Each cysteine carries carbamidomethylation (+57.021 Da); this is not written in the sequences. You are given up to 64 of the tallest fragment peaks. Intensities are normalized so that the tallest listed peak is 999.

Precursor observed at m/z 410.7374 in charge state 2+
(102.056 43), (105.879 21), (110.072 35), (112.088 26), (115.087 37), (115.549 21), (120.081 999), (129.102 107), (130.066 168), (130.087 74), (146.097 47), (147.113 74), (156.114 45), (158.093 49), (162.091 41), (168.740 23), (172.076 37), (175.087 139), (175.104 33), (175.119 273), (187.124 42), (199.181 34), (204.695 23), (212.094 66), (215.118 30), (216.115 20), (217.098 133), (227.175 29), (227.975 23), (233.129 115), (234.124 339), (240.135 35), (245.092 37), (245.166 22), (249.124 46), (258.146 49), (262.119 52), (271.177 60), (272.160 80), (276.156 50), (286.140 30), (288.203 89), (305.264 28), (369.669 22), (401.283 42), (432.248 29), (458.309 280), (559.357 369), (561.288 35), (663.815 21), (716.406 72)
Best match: NFTGILR - 0.98
Mods: none | Theoretical neutral mass: 819.4603 Da | Precursor error: -0.0 ppm | Explained intensity: 61% | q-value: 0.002 | Source protein: Ribosome maturation factor RimP (rimP, Q0K9B7) | Location: 104-110 | Organism: Cupriavidus necator
Ions assigned:
imm R-NH3: 112.088
imm F: 120.081
y1-NH3: 158.093
y1: 175.119
internal IL-CO: 199.181
internal IL: 227.175
a2: 234.124
b2-NH3: 245.092
internal FT: 249.124
b2: 262.119
y2-NH3: 271.177
internal TGI: 272.160
y2: 288.203
y3: 401.283
y4: 458.309
y5: 559.357

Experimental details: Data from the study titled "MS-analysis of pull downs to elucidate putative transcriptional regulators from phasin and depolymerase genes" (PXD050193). Taxon: Cupriavidus necator H16. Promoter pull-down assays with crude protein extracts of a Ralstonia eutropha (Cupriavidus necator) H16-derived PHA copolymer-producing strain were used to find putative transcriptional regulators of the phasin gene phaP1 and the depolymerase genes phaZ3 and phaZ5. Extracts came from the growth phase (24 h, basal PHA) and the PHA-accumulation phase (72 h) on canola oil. Conditions of this sample: strain: Re2058/pCB113 (derived from H16); material: promoter pull-down eluate from crude protein extract; medium: mineral salts medium with canola oil and urea; treatment: promoter DNA pull-down. Protein cleavage by trypsin. The experiment used Q Exactive HF as its mass spectrometer. Where isotope peaks gave a fragment's charge, it was converted to its singly charged m/z.